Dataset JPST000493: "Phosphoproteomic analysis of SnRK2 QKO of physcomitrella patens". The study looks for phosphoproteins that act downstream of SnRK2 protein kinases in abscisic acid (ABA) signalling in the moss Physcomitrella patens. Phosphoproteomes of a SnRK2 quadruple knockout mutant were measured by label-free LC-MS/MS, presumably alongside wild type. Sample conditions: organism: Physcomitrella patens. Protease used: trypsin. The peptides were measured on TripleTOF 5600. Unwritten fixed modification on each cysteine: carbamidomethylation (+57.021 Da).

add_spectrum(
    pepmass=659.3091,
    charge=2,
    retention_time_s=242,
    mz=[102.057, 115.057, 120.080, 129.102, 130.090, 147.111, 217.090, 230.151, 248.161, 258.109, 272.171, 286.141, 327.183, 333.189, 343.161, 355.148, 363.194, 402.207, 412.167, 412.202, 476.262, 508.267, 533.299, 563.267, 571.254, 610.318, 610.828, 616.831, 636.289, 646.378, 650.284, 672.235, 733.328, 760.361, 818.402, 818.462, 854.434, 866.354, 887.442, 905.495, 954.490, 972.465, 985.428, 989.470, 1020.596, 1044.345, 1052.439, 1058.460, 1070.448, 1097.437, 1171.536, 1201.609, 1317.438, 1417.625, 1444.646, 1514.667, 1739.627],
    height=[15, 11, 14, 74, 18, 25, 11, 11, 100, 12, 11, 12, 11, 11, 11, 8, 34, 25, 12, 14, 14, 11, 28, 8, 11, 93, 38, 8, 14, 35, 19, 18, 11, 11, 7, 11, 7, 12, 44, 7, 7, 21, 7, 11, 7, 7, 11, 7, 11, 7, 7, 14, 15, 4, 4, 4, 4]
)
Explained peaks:
mz,ion
120.080,imm(F)
129.102,y1-H2O
147.111,y1
230.151,y2-H2O
248.161,y2
286.141,int. GDL
333.189,b3
343.161,int. GDLG
363.194,y3
402.207,b4-H3PO4
476.262,y4
508.267,y10-H3PO4^2
533.299,y5
610.318,p-H3PO4^2
646.378,y6
672.235,b6
887.442,y9-H3PO4
972.465,b10-H3PO4
985.428,y9
1052.439,b10-H2O
1070.448,b10
Proposed sequence: GFKS[Phospho]GDLGIDTK [99%]
Mods: phosphorylation on S4
Elemental formula: C54H89N14O22P
Theoretical neutral mass: 1316.6013 Da
Precursor error: +1.7 ppm
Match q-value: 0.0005
Neutral mass: 1316.604 Da